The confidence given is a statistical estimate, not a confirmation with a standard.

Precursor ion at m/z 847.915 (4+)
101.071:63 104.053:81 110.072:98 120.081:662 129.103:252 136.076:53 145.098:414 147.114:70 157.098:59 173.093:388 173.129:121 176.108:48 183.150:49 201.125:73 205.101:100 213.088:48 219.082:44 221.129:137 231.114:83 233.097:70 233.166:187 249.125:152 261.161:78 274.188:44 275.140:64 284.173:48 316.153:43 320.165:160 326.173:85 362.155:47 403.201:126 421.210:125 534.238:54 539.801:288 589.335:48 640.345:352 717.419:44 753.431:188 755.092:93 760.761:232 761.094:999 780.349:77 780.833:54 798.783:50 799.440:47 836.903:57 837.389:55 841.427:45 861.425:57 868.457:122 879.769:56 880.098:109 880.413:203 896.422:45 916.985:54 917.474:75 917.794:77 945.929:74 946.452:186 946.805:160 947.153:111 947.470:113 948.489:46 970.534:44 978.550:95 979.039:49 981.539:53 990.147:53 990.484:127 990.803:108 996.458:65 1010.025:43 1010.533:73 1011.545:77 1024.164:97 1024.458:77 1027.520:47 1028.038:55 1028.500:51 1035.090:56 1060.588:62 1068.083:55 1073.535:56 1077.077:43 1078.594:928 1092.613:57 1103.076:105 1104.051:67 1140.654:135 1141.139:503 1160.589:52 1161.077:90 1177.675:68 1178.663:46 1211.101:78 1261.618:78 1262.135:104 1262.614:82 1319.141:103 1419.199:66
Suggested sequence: TAFTMSLDTTDGEWHFDQKVPLDLPGTTHK - very high, 99%
Modified residues: none | Intensity explained: 54% | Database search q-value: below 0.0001 | Protein: Hemolysin-type calcium-binding repeat protein (DVU_1012, Q72DB7) | Protein positions: 1760-1789 | Taxon: Nitratidesulfovibrio vulgaris | Neutral mass: 3387.631 Da | Residues whose order the peaks leave open: T1-A2, S6-L7, G12-E13, H15-D17, Q18-K19, P25-T28
Identified fragments: 1078.594: y10 | 120.081: imm F | 145.098: a2 | 173.093: b2 | 640.345: y6 | 539.801: y10(2+) | 129.103: y1-H2O | 753.431: y7 | 320.165: b3 | 249.125: int. FT | 221.129: int. FT-CO | 990.484: y26(3+) iso1 | 403.201: b4-H2O | 421.210: b4 | 868.457: y8 | 173.129: int. SL-CO | 880.098: y23(3+) iso1 | 1103.076: y19(2+) | 1319.141: y23(2+) | 205.101: int. TM-CO | 110.072: imm H | 326.173: int. PLD | 231.114: int. FT-H2O | 104.053: imm M | 1211.101: y21(2+) | 1261.618: y22(2+) | 1010.533: y17(2+) iso1 | 201.125: int. SL | 147.114: y1 | 233.097: int. TM | 1177.675: y11 | 1419.199: y25(2+) | 101.071: imm Q | 1060.588: y10-H2O | 879.769: y23(3+) | 916.985: y16(2+) | 534.238: b5-H2O | 990.147: y26(3+) | 981.539: y9 | 1160.589: y20(2+) | 589.335: y11(2+) | 284.173: y2 | 841.427: y22(3+) | 717.419: y13(2+) | 219.082: int. MS | 1010.025: y17(2+) | 316.153: int. SLD

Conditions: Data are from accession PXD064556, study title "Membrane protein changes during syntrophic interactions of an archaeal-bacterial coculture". The study covers Nitratidesulfovibrio vulgaris str. Hildenborough and Methanococcus maripaludis S2. Experimental condition: material: whole cells; medium: CCMA medium, anaerobic, 37 °C; time: stationary phase. The peptides result from digestion with trypsin. Measured on Orbitrap Exploris 480 (HCD).